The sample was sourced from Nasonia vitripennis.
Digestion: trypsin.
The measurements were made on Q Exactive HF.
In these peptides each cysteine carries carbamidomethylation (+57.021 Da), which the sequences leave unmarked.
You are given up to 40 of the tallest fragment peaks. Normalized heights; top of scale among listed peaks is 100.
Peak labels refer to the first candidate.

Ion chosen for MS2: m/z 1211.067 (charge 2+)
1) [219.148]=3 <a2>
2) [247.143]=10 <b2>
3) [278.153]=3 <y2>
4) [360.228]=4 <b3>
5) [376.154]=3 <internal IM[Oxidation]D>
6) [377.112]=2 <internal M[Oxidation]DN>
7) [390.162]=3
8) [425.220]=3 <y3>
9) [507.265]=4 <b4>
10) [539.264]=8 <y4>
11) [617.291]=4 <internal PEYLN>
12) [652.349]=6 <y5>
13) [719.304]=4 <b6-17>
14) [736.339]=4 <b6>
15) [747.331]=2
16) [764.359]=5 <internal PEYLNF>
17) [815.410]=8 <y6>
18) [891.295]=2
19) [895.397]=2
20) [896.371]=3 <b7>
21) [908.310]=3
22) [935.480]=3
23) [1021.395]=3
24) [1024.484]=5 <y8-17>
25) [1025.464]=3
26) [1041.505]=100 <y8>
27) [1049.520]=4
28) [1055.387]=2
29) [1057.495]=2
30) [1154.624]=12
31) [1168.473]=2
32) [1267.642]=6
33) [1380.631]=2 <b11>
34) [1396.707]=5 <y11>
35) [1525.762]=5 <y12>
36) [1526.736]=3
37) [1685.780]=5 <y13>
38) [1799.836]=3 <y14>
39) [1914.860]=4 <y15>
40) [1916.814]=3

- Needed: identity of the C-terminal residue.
  It is lysine (K).

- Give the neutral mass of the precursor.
  2420.119 Da, found by subtracting 1.00728 from the m/z and multiplying the difference by 2.

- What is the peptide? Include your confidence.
  1. VFIM[Oxidation]DNCEELIPEYLNFMK (confident)

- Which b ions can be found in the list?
  b2, b3, b4, b6, b7 and b11.